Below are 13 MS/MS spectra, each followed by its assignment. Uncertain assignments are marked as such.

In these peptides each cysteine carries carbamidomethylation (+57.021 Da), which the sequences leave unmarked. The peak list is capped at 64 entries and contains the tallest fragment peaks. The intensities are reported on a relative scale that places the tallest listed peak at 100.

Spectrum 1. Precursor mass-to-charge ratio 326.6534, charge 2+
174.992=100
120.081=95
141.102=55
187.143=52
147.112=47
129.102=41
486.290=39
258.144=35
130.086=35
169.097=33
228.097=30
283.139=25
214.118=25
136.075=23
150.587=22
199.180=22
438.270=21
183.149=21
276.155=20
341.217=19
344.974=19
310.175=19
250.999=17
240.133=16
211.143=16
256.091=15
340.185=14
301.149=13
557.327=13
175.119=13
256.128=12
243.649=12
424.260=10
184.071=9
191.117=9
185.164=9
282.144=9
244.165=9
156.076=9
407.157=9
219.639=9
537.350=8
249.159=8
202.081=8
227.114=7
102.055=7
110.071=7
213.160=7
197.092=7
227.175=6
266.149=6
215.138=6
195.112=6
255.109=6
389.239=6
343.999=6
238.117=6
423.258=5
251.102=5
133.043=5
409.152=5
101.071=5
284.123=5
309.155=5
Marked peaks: no assignments
Candidate: no reliable match

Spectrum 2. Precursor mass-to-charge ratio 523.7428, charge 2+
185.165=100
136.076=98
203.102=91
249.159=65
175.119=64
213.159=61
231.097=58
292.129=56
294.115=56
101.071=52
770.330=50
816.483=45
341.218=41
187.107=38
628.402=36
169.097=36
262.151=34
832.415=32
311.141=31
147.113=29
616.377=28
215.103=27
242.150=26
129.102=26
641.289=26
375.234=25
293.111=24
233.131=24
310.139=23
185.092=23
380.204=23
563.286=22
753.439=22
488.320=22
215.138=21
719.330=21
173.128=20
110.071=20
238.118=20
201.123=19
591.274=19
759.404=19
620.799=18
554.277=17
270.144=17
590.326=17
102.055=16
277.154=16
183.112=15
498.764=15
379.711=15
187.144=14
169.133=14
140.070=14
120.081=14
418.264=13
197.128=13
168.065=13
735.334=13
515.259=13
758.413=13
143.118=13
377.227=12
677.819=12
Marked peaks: no assignments
Candidate: no reliable match

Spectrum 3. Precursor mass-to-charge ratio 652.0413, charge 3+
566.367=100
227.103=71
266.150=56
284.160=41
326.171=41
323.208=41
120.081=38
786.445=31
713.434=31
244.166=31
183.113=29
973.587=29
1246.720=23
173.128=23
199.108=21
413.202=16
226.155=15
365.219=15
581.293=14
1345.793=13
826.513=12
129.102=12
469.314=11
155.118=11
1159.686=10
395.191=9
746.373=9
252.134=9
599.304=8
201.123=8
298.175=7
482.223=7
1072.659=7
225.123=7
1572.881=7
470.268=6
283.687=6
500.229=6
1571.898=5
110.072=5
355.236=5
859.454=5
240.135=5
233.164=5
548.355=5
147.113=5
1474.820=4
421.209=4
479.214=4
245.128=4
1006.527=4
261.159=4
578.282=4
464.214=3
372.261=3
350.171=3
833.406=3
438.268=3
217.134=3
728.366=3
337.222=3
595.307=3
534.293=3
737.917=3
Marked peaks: no assignments
Candidate: none found

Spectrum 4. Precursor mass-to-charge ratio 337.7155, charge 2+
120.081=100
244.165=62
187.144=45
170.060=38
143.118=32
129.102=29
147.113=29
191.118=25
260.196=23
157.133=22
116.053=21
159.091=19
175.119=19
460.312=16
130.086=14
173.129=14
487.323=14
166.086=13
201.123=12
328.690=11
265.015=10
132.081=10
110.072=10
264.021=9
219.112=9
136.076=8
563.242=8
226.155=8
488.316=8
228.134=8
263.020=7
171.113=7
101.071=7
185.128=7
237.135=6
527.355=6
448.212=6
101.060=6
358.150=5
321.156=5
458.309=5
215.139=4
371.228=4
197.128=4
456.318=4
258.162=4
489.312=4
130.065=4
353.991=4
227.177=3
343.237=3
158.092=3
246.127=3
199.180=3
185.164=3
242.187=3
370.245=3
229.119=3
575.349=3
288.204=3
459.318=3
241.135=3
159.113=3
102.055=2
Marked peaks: no assignments
Candidate: no reliable match

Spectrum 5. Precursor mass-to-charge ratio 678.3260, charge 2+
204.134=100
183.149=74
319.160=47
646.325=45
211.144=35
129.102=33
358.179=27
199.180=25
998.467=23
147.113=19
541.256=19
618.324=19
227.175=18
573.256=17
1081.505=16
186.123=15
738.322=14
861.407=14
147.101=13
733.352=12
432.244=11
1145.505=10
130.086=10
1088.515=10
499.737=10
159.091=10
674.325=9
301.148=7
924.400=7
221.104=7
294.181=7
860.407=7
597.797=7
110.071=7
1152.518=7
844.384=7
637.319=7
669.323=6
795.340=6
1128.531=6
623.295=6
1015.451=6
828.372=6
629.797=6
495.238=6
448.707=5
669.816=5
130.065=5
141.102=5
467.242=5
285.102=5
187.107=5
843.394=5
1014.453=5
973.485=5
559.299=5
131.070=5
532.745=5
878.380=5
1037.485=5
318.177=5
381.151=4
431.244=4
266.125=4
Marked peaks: 147.113 y1, 204.134 y2, 319.160 y3, 432.244 y4, 266.125 b2, 924.400 b7, 1037.485 b8, 1152.518 b9, 129.102 y1-H2O, 130.086 y1-NH3, 186.123 y2-H2O, 187.107 y2-NH3, 301.148 y3-H2O, 669.323 p-H2O++, 669.816 p-NH3++, 110.071 imm H, 159.091 imm W
Candidate: HQSWWQALDGK [65%]

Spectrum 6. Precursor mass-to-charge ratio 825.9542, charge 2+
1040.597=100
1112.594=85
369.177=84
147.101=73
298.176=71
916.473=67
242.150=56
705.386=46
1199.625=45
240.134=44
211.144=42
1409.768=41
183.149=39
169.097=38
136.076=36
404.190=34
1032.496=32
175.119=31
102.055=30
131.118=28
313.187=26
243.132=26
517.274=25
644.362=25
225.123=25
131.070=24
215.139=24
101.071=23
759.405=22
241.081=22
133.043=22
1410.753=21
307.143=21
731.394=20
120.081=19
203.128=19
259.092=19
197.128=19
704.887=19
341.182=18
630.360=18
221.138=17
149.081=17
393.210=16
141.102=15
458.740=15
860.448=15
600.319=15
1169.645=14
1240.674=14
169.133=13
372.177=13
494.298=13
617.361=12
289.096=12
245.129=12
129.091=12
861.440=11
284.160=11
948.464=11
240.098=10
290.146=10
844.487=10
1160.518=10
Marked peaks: 644.362 y6, 731.394 y7, 844.487 y8, 1040.597 y10, 1169.645 y11, 1240.674 y12, 704.887 y14++, 243.132 b2, 225.123 b2-H2O, 393.210 b4-H2O, 102.055 a1, 215.139 a2
Candidate: ELPAAEPVLSPLEGTK [90%]
Probable co-eluting peptide: LQPLSPVPSDIEISR, 2+, precursor 825.96. Ions: 175.119 y1, 242.150 b2, 617.361 y5, 916.473 y8, 1112.594 y10, 1199.625 y11, 1409.768 y13

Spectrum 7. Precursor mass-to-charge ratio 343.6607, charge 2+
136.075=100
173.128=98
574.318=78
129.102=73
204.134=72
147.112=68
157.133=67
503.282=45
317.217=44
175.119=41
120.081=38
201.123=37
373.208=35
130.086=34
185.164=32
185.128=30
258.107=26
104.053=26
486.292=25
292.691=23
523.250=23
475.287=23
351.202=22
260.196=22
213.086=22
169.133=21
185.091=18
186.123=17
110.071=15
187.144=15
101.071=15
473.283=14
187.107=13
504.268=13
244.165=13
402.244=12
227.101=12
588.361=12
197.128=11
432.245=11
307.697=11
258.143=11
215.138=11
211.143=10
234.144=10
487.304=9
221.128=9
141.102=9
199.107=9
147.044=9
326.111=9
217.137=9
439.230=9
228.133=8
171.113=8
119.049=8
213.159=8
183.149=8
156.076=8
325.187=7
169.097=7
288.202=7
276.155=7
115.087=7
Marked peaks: no assignments
Candidate: not identified

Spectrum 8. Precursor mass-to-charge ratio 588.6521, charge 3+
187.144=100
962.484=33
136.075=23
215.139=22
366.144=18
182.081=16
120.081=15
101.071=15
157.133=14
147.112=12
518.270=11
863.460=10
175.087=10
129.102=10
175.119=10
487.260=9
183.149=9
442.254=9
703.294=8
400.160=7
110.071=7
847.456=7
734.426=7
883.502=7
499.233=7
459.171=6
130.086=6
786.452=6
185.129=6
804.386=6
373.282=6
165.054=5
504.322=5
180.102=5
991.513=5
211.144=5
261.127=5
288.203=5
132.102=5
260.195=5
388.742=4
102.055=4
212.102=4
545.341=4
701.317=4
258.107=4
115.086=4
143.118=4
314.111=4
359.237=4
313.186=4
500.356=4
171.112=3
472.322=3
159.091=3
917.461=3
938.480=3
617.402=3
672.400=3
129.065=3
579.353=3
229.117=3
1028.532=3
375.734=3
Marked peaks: 175.119 y1, 288.203 y2, 500.356 y4, 672.400 y6, 786.452 y7, 883.502 y8, 442.254 y8++, 400.160 b3, 499.233 b4, 110.071 imm H, 120.081 imm F
Candidate: FDHVPLATPNGDVLIR [90%]

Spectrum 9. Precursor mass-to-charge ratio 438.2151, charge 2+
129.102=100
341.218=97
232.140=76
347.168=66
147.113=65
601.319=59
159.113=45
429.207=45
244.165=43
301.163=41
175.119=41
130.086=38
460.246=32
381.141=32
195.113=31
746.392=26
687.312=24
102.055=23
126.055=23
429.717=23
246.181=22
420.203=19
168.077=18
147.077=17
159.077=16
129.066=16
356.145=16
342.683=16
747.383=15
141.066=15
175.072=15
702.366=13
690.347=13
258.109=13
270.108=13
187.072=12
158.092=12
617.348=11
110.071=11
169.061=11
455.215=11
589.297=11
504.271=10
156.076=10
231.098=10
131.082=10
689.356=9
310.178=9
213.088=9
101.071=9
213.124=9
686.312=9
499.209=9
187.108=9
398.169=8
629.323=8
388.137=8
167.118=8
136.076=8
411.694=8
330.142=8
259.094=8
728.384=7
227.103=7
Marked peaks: 175.119 y1, 232.140 y2, 347.168 y3, 460.246 y4, 589.297 y5, 690.347 y6, 330.142 y3-NH3, 168.077 b2-H2O, 169.061 b2-NH3, 270.108 b3-NH3, 398.169 b4-H2O, 101.071 a1, 158.092 a2, 429.207 p-H2O++, 102.055 imm E
Candidate: QGTEIDGR [95%]

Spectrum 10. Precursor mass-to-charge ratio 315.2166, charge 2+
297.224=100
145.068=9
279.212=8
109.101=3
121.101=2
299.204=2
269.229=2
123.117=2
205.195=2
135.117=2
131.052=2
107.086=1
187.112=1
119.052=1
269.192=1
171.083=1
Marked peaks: no assignments
Candidate: none found

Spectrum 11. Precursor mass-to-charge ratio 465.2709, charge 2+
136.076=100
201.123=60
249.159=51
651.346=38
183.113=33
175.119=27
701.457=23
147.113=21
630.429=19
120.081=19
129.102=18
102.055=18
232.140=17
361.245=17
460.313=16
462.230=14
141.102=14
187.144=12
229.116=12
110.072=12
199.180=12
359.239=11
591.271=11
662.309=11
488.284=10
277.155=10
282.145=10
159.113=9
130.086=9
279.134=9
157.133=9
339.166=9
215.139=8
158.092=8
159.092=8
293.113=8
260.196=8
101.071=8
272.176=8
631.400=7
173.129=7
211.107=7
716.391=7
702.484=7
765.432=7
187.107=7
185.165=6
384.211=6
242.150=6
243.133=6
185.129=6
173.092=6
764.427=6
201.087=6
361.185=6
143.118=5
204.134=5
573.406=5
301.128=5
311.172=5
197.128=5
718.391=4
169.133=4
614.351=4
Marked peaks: no assignments
Candidate: unidentified

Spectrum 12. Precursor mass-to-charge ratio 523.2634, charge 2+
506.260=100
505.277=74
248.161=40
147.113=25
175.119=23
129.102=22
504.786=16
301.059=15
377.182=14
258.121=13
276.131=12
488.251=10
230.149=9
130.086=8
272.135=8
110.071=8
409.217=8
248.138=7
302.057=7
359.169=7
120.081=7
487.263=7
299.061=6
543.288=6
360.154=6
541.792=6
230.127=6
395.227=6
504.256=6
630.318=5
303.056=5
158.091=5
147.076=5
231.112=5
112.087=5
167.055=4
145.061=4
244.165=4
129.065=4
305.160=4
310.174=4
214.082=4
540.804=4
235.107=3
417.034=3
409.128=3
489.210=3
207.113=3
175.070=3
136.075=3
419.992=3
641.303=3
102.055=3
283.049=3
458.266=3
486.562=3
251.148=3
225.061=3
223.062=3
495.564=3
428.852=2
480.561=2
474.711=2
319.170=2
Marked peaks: no assignments
Candidate: no confident match

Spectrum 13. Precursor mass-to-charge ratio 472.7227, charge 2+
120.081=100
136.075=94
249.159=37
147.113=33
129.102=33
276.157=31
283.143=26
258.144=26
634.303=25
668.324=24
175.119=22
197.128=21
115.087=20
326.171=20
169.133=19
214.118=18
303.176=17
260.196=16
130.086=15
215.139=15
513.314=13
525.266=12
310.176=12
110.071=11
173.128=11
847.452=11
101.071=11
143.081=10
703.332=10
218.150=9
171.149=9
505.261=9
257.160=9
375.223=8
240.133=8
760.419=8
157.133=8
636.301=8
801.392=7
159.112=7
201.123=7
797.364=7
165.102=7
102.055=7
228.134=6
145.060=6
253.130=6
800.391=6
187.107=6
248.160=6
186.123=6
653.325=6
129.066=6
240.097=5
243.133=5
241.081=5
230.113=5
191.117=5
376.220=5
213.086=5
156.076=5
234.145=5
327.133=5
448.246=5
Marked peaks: 147.113 y1, 218.150 y2, 634.303 y6, 797.364 y7, 129.102 y1-H2O, 130.086 y1-NH3, 201.123 y2-NH3, 283.143 a2, 102.055 imm E, 120.081 imm F, 136.075 imm Y
Candidate: FYGETEAK [90%]

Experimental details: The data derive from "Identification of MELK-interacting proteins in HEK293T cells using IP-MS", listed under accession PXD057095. The sample comes from Homo sapiens. Protease used: trypsin. Fragmentation: HCD; instrument: Q Exactive HF.